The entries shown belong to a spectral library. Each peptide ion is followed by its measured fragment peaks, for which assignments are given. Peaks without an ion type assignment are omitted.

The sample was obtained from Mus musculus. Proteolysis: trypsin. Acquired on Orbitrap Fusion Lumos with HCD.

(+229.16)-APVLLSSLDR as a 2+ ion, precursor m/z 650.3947
158.092 6 y1-17
175.119 57 y1
230.170 100 cleaved tag
273.119 10 y2-17
273.212 45 a1
301.207 51 b1
310.212 18 PVL internal
497.328 16 b3
577.294 7 y5
610.412 28 b4
690.377 7 y6
723.497 6 b5
803.459 5 y7
999.581 24 y9
Confidence: confident